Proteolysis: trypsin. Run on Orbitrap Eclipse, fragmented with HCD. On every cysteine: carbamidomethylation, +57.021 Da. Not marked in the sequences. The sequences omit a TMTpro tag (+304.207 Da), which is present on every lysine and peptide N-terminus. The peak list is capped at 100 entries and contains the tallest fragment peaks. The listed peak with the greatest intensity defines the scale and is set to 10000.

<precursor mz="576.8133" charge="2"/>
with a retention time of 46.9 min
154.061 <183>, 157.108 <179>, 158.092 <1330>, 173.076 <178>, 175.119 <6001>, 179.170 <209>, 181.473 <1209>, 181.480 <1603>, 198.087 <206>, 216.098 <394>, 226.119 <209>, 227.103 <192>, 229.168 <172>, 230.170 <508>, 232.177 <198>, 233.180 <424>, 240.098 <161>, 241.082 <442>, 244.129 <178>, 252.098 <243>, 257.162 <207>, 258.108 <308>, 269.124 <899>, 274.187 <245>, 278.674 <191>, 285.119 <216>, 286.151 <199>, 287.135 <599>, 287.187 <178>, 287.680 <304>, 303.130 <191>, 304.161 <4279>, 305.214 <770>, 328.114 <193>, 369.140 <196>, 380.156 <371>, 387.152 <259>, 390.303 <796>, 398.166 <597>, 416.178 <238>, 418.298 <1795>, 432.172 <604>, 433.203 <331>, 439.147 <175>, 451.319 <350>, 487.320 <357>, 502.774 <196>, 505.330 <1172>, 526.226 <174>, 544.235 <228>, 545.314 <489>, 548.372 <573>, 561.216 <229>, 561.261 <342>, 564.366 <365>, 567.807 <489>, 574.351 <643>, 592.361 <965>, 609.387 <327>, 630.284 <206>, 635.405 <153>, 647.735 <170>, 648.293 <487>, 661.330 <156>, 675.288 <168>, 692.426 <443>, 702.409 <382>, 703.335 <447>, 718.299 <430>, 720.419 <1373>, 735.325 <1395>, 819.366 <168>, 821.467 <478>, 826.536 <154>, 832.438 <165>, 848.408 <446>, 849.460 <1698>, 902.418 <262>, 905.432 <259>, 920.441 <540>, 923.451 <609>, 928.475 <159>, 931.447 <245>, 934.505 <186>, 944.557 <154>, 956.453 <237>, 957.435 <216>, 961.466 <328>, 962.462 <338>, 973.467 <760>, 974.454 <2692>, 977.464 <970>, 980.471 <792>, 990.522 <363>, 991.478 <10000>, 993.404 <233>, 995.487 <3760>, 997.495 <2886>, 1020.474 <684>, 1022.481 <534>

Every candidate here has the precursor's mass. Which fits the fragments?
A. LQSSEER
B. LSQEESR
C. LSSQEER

C, namely LSSQEER.

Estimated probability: 99%
Fragment assignments:
- 157.108: y1-H2O
- 158.092: y1-NH3
- 175.119: y1
- 285.119: SSQ-H2O internal
- 286.151: y2-H2O
- 287.135: y2-NH3
- 303.130: SSQ internal
- 304.161: y2
- 305.214: tag ion
- 369.140: QEE-H2O internal
- 387.152: QEE internal
- 390.303: a1
- 416.178: y3-NH3
- 418.298: b1
- 432.172: SSQE internal
- 433.203: y3
- 487.320: b2-H2O
- 505.330: b2
- 544.235: y4-NH3
- 561.261: y4
- 564.366: a3
- 567.807: precursor-H2O++
- 574.351: b3-H2O
- 592.361: b3
- 630.284: y5-H2O
- 648.293: y5
- 692.426: a4
- 702.409: b4-H2O
- 718.299: y6-NH3
- 720.419: b4
- 735.325: y6
- 821.467: a5
- 832.438: b5-NH3
- 849.460: b5